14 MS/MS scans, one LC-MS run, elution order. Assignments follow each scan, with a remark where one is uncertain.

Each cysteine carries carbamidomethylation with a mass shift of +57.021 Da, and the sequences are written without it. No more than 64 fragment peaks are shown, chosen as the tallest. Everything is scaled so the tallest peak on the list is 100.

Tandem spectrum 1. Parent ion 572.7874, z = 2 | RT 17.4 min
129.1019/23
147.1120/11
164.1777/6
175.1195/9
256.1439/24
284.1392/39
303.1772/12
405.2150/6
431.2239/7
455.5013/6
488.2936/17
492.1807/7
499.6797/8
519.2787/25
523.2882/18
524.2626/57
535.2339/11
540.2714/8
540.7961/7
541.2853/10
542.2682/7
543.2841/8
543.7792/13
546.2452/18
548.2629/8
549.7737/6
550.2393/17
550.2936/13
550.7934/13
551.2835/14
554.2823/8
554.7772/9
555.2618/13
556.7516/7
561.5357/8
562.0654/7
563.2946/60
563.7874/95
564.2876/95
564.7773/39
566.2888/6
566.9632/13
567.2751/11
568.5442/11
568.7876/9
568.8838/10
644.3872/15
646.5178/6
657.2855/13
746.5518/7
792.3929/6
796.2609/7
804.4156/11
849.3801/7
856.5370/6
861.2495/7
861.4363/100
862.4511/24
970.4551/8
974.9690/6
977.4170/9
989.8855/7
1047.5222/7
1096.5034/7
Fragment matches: 175.1195 y1 | 303.1772 y2 | 488.2936 y4 | 644.3872 y6 | 804.4156 y7 | 861.4363 y8 | 431.2239 y8^2 | 1047.5222 y9 | 524.2626 y9^2 | 284.1392 b2 | 657.2855 b6 | 970.4551 b9 | 256.1439 a2 | 563.7874 p-H2O^2 | 564.2876 p-H2O^2 isotope
Rank 1: PWGCGVGKQR
Est. probability: 0.99
Calculated mass: 1143.5607 Da; Precursor neutral mass: 1143.560 Da

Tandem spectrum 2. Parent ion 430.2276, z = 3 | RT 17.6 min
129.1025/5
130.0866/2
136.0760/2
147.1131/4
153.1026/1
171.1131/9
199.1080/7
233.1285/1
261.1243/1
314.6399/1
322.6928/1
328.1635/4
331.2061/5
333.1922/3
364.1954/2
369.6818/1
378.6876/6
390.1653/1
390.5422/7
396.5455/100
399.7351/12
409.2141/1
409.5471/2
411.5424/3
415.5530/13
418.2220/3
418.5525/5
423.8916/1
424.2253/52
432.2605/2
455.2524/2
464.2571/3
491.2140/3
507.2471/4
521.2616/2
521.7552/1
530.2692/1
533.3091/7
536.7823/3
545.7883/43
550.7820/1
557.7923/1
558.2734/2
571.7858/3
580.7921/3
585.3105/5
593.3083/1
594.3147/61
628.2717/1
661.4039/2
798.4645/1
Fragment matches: 147.1131 y1 | 333.1922 y2 | 432.2605 y3 | 533.3091 y4 | 661.4039 y5 | 331.2061 y5^2 | 798.4645 y6 | 399.7351 y6^2 | 464.2571 y7^2 | 545.7883 y8^2 | 364.1954 y8^3 | 594.3147 y9^2 | 396.5455 y9^3 | 199.1080 b2 | 491.2140 b4 | 628.2717 b5 | 314.6399 b5^2 | 378.6876 b6^2 | 571.7858 b9^2 | 129.1025 y1-H2O | 130.0866 y1-NH3 | 322.6928 y5-NH3^2 | 455.2524 y7-H2O^2 | 536.7823 y8-H2O^2 | 585.3105 y9-H2O^2 | 369.6818 b6-H2O^2 | 171.1131 a2 | 424.2253 p-H2O^3 | 233.1285 internal PY-CO | 261.1243 internal PY | 390.1653 internal PYE | 136.0760 Imm-Y
Rank 1: TPYEHKTVWK
Est. probability: 0.99
Calculated mass: 1287.6612 Da; Precursor neutral mass: 1287.661 Da

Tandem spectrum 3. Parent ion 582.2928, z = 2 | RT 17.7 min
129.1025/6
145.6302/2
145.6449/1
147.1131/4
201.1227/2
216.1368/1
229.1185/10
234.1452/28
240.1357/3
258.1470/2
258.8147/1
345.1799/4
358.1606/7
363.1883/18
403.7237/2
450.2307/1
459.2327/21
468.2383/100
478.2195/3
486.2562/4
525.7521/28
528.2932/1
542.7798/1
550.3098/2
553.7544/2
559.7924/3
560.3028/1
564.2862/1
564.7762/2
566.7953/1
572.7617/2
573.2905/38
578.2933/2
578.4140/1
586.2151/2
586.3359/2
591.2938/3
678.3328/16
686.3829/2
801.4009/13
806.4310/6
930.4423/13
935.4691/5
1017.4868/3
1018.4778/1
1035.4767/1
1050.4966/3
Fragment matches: 147.1131 y1 | 234.1452 y2 | 363.1883 y3 | 478.2195 y4 | 591.2938 y5 | 678.3328 y6 | 806.4310 y7 | 935.4691 y8 | 468.2383 y8^2 | 1050.4966 y9 | 525.7521 y9^2 | 229.1185 b2 | 358.1606 b3 | 486.2562 b4 | 573.2905 b5 | 801.4009 b7 | 930.4423 b8 | 129.1025 y1-H2O | 216.1368 y2-H2O | 345.1799 y3-H2O | 459.2327 y8-H2O^2 | 201.1227 a2 | 240.1357 internal EK-H2O | 258.1470 internal EK
Rank 1: IDEKSLDESK
Est. probability: 0.99
Calculated mass: 1162.5717 Da; Precursor neutral mass: 1162.571 Da

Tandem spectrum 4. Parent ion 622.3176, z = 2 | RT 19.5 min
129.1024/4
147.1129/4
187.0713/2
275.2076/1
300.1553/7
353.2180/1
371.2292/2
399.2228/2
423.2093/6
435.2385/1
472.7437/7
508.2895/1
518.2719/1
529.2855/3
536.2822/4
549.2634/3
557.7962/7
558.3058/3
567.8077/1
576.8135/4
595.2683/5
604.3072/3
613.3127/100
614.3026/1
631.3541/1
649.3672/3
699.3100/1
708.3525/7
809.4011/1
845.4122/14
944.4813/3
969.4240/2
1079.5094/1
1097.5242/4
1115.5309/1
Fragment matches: 147.1129 y1 | 275.2076 y2 | 435.2385 y3 | 595.2683 y4 | 708.3525 y5 | 845.4122 y6 | 423.2093 y6^2 | 944.4813 y7 | 472.7437 y7^2 | 529.2855 y8^2 | 557.7962 y9^2 | 187.0713 b2 | 300.1553 b3 | 399.2228 b4 | 536.2822 b5 | 649.3672 b6 | 809.4011 b7 | 969.4240 b8 | 1097.5242 b9 | 549.2634 b9^2 | 129.1024 y1-H2O | 518.2719 b5-H2O | 631.3541 b6-H2O | 1079.5094 b9-H2O | 371.2292 a4 | 508.2895 a5 | 613.3127 p-H2O^2
Rank 1: EGLVHLCCKK
Est. probability: 0.99
Calculated mass: 1242.6213 Da; Precursor neutral mass: 1242.621 Da

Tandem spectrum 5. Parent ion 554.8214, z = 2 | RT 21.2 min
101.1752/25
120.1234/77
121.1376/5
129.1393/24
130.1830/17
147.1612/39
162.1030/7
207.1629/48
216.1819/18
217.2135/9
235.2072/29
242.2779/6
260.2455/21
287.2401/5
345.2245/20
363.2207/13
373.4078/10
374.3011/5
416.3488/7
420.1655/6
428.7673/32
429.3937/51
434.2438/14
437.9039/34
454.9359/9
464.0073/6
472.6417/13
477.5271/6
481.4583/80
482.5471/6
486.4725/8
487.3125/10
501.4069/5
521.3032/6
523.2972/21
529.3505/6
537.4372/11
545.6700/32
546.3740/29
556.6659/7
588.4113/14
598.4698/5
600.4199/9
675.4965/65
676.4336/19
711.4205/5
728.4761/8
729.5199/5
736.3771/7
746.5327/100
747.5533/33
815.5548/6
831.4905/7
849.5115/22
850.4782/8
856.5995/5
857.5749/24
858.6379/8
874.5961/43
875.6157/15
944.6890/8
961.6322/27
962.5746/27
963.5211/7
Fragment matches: 588.4113 y5 | 736.3771 b7 | 728.4761 y7-H2O | 428.7673 y8-H2O^2
Rank 1: FSQASSKILK
Est. probability: 0.60
Precursor neutral mass: 1107.628 Da

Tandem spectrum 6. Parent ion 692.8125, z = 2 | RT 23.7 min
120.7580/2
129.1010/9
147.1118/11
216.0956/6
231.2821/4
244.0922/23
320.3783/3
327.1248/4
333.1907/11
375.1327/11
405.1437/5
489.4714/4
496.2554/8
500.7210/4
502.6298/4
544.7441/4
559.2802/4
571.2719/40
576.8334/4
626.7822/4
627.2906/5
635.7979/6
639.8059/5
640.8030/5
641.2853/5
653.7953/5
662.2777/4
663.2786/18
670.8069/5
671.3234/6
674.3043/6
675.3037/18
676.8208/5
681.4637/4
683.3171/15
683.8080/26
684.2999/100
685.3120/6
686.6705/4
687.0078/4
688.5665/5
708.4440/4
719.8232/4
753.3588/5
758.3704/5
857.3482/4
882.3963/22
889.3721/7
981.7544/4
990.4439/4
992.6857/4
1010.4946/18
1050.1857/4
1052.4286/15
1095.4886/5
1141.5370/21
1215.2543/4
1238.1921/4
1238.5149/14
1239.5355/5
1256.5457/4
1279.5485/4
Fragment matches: 147.1118 y1 | 333.1907 y2 | 496.2554 y3 | 753.3588 y5 | 882.3963 y6 | 1010.4946 y7 | 1141.5370 y8 | 571.2719 y8^2 | 635.7979 y9^2 | 244.0922 b2 | 375.1327 b3 | 889.3721 b7 | 1052.4286 b8 | 1238.5149 b9 | 129.1010 y1-H2O | 626.7822 y9-H2O^2 | 216.0956 a2 | 683.8080 p-H2O^2 | 684.2999 p-NH3^2
Rank 1: NEMKEQEYWK
Est. probability: 0.99
Calculated mass: 1383.6129 Da; Precursor neutral mass: 1383.610 Da

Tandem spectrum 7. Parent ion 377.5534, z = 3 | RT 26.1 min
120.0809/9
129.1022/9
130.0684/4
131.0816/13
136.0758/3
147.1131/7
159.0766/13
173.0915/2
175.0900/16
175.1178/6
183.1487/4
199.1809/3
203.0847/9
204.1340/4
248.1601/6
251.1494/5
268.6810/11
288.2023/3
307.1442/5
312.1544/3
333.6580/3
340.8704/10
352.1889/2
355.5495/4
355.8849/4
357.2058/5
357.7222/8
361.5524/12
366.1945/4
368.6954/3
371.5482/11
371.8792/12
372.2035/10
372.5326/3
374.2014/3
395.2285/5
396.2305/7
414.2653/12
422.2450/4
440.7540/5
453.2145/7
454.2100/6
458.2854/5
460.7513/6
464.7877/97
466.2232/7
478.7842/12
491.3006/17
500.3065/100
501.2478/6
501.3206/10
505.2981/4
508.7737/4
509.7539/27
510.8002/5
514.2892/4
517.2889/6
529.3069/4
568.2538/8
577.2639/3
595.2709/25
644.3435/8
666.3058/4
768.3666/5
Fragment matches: 175.1178 y1 | 357.7222 y6^2 | 414.2653 y7^2 | 464.7877 y8^2 | 500.3065 y9^2 | 203.0847 b2 | 491.3006 y9-H2O^2 | 175.0900 a2 | 371.5482 p-H2O^3 | 371.8792 p-NH3^3 | 173.0915 internal AT
Rank 1: MATLARLQAR
Est. probability: 0.99
Calculated mass: 1129.6390 Da; Precursor neutral mass: 1129.638 Da

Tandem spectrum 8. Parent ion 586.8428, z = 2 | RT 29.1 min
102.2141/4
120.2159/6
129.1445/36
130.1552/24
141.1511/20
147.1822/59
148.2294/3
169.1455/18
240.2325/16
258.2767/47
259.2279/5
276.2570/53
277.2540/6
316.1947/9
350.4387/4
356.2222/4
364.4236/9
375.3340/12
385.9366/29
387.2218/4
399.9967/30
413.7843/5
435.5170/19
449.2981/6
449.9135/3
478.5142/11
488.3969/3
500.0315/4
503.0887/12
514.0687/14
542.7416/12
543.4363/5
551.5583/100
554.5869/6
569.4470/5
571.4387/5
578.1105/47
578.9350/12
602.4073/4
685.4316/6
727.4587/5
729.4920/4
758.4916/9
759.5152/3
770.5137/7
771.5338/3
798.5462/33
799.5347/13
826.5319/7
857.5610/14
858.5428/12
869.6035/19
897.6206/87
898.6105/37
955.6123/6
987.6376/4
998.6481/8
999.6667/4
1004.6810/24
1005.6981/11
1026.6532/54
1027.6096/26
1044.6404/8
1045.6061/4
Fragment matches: nothing assigned
Rank 1: APFVRNLVEK
Est. probability: 0.60
Precursor neutral mass: 1171.671 Da

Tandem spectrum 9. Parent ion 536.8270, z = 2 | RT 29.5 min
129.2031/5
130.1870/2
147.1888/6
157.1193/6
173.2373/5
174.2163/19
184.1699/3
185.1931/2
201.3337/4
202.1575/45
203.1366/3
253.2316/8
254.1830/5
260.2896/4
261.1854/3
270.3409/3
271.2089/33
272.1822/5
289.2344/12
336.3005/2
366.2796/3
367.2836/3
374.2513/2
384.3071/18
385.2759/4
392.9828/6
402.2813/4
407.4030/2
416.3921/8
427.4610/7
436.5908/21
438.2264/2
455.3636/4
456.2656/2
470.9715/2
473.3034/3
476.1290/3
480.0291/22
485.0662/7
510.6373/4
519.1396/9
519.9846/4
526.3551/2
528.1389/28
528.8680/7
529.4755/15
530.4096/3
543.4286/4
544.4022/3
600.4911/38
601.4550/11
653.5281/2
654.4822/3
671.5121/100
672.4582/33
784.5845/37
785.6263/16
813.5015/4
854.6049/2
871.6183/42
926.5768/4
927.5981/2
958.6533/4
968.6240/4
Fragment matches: nothing assigned
Rank 1: NSSIAALRLK
Est. probability: 0.60
Precursor neutral mass: 1071.639 Da

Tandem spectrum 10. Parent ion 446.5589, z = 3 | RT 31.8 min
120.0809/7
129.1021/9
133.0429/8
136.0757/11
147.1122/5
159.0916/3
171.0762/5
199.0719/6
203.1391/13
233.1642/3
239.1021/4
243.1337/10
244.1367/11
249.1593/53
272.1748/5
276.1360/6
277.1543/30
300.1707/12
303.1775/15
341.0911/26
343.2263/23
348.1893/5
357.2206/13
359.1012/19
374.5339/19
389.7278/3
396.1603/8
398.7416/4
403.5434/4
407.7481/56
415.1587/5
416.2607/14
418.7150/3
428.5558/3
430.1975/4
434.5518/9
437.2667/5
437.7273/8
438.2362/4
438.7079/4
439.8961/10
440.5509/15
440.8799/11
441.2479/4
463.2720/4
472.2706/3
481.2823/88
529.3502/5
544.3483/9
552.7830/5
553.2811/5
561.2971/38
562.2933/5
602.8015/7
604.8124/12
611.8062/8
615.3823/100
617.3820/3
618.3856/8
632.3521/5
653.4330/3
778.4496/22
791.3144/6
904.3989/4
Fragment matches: 303.1775 y2 | 416.2607 y3 | 529.3502 y4 | 343.2263 y5^2 | 407.7481 y6^2 | 481.2823 y7^2 | 561.2971 y8^2 | 374.5339 y8^3 | 604.8124 y9^2 | 403.5434 y9^3 | 398.7416 y6-H2O^2 | 552.7830 y8-NH3^2 | 199.0719 b2-H2O | 359.1012 b3-H2O | 791.3144 b6-H2O | 396.1603 b6-H2O^2 | 904.3989 b7-H2O | 440.5509 p-H2O^3 | 440.8799 p-NH3^3 | 120.0809 Imm-F | 133.0429 Imm-C(cam) | 553.2811 y8-NH3^2 isotope
Rank 1: ESCFERIIQR
Est. probability: 0.99
Calculated mass: 1336.6558 Da; Precursor neutral mass: 1336.655 Da

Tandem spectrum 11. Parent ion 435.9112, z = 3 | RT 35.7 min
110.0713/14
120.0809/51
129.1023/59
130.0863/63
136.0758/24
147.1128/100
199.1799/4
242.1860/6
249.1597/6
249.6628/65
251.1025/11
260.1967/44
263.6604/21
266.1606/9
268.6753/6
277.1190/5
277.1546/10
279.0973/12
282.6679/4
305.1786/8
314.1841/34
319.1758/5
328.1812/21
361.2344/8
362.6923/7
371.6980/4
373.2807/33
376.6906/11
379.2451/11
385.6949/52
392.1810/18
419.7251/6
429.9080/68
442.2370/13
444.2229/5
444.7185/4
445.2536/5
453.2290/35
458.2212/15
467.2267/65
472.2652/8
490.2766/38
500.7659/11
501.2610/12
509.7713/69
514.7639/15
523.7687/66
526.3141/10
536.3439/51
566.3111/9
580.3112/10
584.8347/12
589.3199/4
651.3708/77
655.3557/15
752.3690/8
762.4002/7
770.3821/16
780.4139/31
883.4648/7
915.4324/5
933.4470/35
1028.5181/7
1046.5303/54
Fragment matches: 147.1128 y1 | 260.1967 y2 | 373.2807 y3 | 536.3439 y4 | 268.6753 y4^2 | 651.3708 y5 | 780.4139 y6 | 584.8347 y9^2 | 266.1606 b2 | 379.2451 b3 | 526.3141 b4 | 263.6604 b4^2 | 655.3557 b5 | 328.1812 b5^2 | 770.3821 b6 | 385.6949 b6^2 | 933.4470 b7 | 467.2267 b7^2 | 1046.5303 b8 | 523.7687 b8^2 | 580.3112 b9^2 | 129.1023 y1-H2O | 130.0863 y1-NH3 | 242.1860 y2-H2O | 762.4002 y6-H2O | 361.2344 b3-H2O | 319.1758 b5-H2O^2 | 752.3690 b6-H2O | 376.6906 b6-H2O^2 | 915.4324 b7-H2O | 458.2212 b7-H2O^2 | 1028.5181 b8-H2O | 514.7639 b8-H2O^2 | 429.9080 p-H2O^3 | 249.1597 internal YL-CO | 251.1025 internal DY-CO | 277.1190 internal FE | 277.1546 internal YL | 279.0973 internal DY | 392.1810 internal DYL | 110.0713 Imm-H | 120.0809 Imm-F | 136.0758 Imm-Y
Rank 1: HKLFEDYLIK
Est. probability: 0.99
Calculated mass: 1304.7129 Da; Precursor neutral mass: 1304.712 Da

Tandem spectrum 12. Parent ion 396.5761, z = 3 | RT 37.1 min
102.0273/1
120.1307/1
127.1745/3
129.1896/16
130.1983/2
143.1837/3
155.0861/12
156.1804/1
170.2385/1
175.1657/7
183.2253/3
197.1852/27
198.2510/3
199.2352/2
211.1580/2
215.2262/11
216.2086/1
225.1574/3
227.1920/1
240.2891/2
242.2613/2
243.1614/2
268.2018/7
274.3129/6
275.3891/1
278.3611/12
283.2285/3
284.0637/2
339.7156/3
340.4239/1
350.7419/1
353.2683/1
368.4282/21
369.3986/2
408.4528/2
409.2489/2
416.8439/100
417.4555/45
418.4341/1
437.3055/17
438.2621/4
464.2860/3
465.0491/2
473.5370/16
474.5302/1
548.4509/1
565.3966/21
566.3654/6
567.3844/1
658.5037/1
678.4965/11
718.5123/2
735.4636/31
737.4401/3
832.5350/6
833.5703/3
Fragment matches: 339.7156 y5^2 | 735.4636 y6
Rank 1: EILPGLKYVR
Est. probability: 0.60
Precursor neutral mass: 1186.706 Da

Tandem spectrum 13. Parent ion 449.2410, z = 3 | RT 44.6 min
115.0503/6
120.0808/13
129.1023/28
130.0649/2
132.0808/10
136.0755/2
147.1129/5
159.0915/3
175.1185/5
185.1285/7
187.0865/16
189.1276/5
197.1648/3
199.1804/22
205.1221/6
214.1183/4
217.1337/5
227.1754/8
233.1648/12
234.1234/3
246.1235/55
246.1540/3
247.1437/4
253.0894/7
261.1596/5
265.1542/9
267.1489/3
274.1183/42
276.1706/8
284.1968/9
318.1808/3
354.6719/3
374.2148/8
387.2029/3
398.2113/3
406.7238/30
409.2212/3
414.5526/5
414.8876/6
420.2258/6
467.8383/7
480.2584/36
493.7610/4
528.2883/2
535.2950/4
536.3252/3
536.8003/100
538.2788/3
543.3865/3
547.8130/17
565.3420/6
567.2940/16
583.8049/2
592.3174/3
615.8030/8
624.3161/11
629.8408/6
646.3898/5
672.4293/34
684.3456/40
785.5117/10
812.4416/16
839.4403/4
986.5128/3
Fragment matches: 175.1185 y1 | 246.1540 y2 | 374.2148 y3 | 684.3456 y5 | 812.4416 y6 | 406.7238 y6^2 | 480.2584 y7^2 | 536.8003 y8^2 | 629.8408 y9^2 | 420.2258 y9^3 | 274.1183 b2 | 387.2029 b3 | 398.2113 y6-NH3^2 | 528.2883 y8-NH3^2 | 246.1235 a2 | 233.1648 internal LF-CO | 261.1596 internal LF | 276.1706 internal FK | 536.3252 internal LFKF | 567.2940 internal KFYQ | 120.0808 Imm-F | 136.0755 Imm-Y | 159.0915 Imm-W
Rank 1: SWLFKFYQAR
Est. probability: 0.99
Calculated mass: 1344.6979 Da; Precursor neutral mass: 1344.701 Da

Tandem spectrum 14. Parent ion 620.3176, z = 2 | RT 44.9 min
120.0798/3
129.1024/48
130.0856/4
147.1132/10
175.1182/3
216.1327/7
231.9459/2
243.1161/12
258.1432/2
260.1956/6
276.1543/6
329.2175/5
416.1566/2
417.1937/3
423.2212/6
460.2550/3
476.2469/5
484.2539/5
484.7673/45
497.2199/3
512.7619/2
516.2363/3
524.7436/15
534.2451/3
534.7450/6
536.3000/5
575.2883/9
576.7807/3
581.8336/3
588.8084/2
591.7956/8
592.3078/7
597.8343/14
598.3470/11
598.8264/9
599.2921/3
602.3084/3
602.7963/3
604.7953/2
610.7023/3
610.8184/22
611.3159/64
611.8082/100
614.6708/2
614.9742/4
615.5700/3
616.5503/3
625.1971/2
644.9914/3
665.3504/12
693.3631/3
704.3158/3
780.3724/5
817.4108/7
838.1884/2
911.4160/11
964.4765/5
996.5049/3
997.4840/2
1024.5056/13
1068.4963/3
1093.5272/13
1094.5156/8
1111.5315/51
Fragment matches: 147.1132 y1 | 276.1543 y2 | 423.2212 y3 | 536.3000 y4 | 665.3504 y5 | 780.3724 y6 | 911.4160 y7 | 1024.5056 y8 | 512.7619 y8^2 | 1111.5315 y9 | 216.1327 b2 | 329.2175 b3 | 460.2550 b4 | 575.2883 b5 | 704.3158 b6 | 817.4108 b7 | 964.4765 b8 | 1093.5272 b9 | 129.1024 y1-H2O | 130.0856 y1-NH3 | 258.1432 y2-H2O | 1094.5156 y9-NH3 | 611.3159 p-H2O^2 | 611.8082 p-NH3^2 | 120.0798 Imm-F
Rank 1: KSIMDELFEK
Est. probability: 0.99
Calculated mass: 1238.6217 Da; Precursor neutral mass: 1238.621 Da

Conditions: The sample: run type: standard. Frag. method: HCD. No biological sample was used; the peptides were synthesised.